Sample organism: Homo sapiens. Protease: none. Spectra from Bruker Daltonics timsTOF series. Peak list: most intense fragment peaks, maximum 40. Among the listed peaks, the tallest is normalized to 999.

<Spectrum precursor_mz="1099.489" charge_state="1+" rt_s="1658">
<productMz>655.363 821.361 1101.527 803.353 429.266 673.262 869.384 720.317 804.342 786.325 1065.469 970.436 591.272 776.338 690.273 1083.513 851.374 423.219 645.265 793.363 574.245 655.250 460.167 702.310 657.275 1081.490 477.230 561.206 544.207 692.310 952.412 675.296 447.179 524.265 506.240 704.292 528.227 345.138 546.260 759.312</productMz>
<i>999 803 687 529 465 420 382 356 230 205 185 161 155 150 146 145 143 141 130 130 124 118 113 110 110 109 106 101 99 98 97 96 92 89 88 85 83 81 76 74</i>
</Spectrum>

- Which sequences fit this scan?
  FLDTNETPY
Confidence in the match: near certain

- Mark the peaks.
  952.412: y8; 477.230: b4; 591.272: b5 +N; 720.317: b6 +E; 821.361: b7 +T; 574.245: b5-NH3; 702.310: b6-H2O; 803.353: b7-H2O; 692.310: a6; 793.363: a7; 345.138: TNE internal; 460.167: DTNE internal

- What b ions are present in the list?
  b4, b5, b6 and b7.

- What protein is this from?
  X-ray repair cross-complementing protein 5 (XRCC5, P13010), residues 623 to 631.

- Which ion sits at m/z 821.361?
  The m/z 821.361 peak is b7, meaning the first 7 residues (FLDTNET), charge 1+.